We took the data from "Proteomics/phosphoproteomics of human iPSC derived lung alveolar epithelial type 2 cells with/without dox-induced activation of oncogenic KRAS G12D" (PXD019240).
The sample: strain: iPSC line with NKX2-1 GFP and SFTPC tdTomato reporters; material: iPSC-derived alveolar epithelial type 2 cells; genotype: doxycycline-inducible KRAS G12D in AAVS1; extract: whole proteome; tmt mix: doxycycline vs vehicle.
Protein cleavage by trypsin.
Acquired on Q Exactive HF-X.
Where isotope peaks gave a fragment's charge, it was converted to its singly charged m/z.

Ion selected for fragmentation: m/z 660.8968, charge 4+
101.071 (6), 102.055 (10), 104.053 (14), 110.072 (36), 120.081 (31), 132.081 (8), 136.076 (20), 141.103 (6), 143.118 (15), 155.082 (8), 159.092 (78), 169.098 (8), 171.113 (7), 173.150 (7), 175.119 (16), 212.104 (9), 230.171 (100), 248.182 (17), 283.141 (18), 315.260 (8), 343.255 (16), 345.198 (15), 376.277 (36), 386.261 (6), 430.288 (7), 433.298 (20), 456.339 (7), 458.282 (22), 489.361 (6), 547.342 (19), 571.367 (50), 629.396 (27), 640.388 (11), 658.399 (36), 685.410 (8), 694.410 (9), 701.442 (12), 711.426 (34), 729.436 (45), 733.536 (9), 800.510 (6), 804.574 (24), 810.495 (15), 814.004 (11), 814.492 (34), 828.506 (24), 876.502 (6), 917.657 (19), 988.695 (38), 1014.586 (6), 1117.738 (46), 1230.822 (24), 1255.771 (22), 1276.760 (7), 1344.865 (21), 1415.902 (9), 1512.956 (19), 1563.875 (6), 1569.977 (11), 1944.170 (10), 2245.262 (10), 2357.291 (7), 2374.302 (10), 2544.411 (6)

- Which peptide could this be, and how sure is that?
  (tmt)-DLLGTVWGGPANLEAIAK(tmt)K(tmt)
Reliability: very strong

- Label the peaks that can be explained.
  Imm-E (102.055); internal PA-CO (141.103); internal LG-CO (143.118); internal GP (155.082); Imm-W (159.092); internal PA (169.098); internal LG (171.113); internal GGP (212.104); cleaved tag (230.171); internal PAN (283.141); b1+ (345.198); y1+ (376.277); a2+ (430.288); b2+ (458.282); b3+ (571.367); a5+ (701.442); b5-H2O+ (711.426); b5+ (729.436); y2+ (733.536); a6+ (800.510); y3+ (804.574); b6-H2O+ (810.495); y12++ (814.004); b6+ (828.506); y4+ (917.657); y5+ (988.695); b7+ (1014.586); y6+ (1117.738); y7+ (1230.822); y8+ (1344.865); y9+ (1415.902); y10+ (1512.956); y11+ (1569.977)

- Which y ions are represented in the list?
  y1, y2, y3, y4, y5, y6, y7, y8, y9, y10, y11 and y12.

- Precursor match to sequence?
  The error is -1.4 ppm relative to the theoretical m/z of 660.8978.

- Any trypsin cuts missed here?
  Missed cleavage count: 1; located after K18.